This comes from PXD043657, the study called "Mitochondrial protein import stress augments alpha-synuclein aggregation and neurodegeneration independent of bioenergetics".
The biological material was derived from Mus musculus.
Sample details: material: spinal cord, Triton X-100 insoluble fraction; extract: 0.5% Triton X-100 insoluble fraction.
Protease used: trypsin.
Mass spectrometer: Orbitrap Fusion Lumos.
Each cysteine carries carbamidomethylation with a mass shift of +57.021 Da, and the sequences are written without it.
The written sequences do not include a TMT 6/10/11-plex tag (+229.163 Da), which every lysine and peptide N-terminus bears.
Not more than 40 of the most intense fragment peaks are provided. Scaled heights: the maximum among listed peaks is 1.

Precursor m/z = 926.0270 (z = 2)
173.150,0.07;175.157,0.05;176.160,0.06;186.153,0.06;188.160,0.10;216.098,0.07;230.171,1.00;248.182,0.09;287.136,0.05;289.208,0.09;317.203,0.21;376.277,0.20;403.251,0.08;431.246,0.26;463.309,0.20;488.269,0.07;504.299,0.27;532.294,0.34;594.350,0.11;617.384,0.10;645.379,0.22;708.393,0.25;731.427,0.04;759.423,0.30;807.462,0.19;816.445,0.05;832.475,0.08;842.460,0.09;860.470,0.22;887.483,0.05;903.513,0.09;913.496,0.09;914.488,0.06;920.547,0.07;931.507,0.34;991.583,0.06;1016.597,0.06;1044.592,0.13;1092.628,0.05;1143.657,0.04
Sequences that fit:
- SNTLNTAIVNMSK (0.99)
Mods: only the fixed ones | Elemental formula: C73[13C]8H141N19[15N]2O25S | Calculated monoisotopic mass: 1850.0337 Da | Precursor error: +3.1 ppm | Intensity explained: 90% | Cleavages seen: 12 of 12 | Source protein: Catenin alpha-3 (Ctnna3, Q65CL1) | Species: Mus musculus
Peak annotations: y(1) = 376.277, y(2) = 463.309, y(3) = 594.350, y(4) = 708.393, y(5) = 807.462, y(6) = 920.547, y(7) = 991.583, y(8) = 1092.628, b(1) = 317.203, b(2) = 431.246, b(3) = 532.294, b(4) = 645.379, b(5) = 759.423, b(6) = 860.470, b(7) = 931.507, b(8) = 1044.592, b(9) = 1143.657, y(6)-17 = 903.513, b(6)-18 = 842.460, b(7)-18 = 913.496, b(7)-17 = 914.488, a(1) = 289.208, a(2) = 403.251, a(3) = 504.299, a(4) = 617.384, a(5) = 731.427, a(6) = 832.475, a(8) = 1016.597, internal NT = 216.098, internal NTA = 287.136, whole tag = 230.171